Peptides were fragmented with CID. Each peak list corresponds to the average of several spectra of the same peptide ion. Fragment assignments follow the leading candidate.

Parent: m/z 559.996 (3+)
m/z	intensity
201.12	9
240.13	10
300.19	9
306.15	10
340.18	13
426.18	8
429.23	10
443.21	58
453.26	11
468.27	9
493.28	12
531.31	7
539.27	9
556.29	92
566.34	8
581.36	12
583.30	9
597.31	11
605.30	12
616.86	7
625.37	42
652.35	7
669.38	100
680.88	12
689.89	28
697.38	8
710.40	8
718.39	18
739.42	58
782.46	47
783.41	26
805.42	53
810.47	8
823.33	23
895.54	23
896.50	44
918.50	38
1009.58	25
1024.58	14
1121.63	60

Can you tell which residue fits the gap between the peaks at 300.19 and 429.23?
Gap 129.04: glutamate (E), residue mass 129.04.

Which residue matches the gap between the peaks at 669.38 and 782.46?
Observed difference: 113.08. Matching residue: leucine or isoleucine (L/I). Residue mass: 113.08.

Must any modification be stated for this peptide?
No, there is none to report.

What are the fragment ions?
m/z 669.38: y5
m/z 556.29: y4
m/z 1121.63: y9
m/z 443.21: y3
m/z 739.42: y12++
m/z 782.46: y6
m/z 896.50: b8
m/z 625.37: y10++
m/z 689.89: y11++
m/z 783.41: b7
m/z 1009.58: b9
m/z 895.54: y7
m/z 1024.58: y8
m/z 340.18: int PEL
m/z 680.88: y11-H2O++
m/z 493.28: y12+++
m/z 453.26: int PELL
m/z 306.15: y2
m/z 429.23: b4
m/z 201.12: b2
m/z 300.19: b3
m/z 468.27: int KPEL
m/z 539.27: y4-NH3
m/z 566.34: int PELLL
m/z 426.18: y3-NH3
m/z 652.35: y5-NH3
m/z 616.86: y10-NH3++

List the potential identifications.
SLVEKPELLLLHMR
P(correct): 99%